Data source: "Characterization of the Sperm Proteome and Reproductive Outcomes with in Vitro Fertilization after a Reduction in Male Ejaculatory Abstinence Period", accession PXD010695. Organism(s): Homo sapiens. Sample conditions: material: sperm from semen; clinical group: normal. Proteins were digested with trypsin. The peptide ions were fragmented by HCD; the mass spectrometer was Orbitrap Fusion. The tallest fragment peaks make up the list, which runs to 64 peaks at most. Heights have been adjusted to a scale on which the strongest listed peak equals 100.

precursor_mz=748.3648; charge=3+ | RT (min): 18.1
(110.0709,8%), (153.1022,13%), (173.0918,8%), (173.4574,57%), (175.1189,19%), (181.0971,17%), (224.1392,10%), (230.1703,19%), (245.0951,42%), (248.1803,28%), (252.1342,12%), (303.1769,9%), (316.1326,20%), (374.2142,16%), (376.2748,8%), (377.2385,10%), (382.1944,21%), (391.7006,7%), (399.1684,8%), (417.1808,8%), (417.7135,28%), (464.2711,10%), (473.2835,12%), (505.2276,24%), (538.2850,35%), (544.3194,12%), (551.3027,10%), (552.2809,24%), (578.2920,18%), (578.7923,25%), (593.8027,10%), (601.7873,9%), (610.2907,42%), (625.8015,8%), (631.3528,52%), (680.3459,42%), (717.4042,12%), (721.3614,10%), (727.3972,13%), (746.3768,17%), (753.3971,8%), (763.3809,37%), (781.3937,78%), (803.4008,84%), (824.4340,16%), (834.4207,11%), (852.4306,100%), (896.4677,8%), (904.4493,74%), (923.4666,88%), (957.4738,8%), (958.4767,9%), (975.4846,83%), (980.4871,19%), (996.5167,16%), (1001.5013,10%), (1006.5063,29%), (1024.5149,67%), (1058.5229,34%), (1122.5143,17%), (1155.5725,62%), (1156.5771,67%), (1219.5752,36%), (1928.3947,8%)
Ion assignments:
173.0918: TA internal
175.1189: y1
230.1703: cleaved tag
245.0951: PM(ox) internal
303.1769: y2
316.1326: PM(ox)A internal
374.2142: y3
377.2385: b1
417.1808: ATPM(ox) internal
464.2711: b2
473.2835: y4
544.3194: y5
551.3027: b3
578.2920: y12-CH4SO²⁺
578.7923: y12-CH4SO²⁺ isotope
610.2907: y12²⁺
631.3528: y6
680.3459: b4
746.3768: y7
753.3971: a5
763.3809: b5-H2O
781.3937: b5
803.4008: y8
824.4340: a6
834.4207: b6-H2O
852.4306: b6
904.4493: y9
923.4666: b7
957.4738: y10-H2O
958.4767: y10-H2O isotope
975.4846: y10
996.5167: a8
1006.5063: b8-H2O
1024.5149: b8
1058.5229: y11-CH4SO
1122.5143: y11
1155.5725: y12-CH4SO
1156.5771: y12-CH4SO isotope
1219.5752: y12
Interpretation: (tmt)-FSSETAATPM(ox)ATGDSAVAQR
ID confidence: firm
Elemental formula: C90[13C]4H152N25[15N]O35S | Theoretical neutral mass: 2242.0739 Da | Error: -0.6 ppm | Explained intensity: 76% | Bonds covered: 19 of 19 | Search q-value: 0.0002 | Protein match: EF-hand calcium-binding domain-containing protein 6 (EFCAB6, Q5THR3) | Protein positions: 1241-1260 | Residues the ladder does not order: none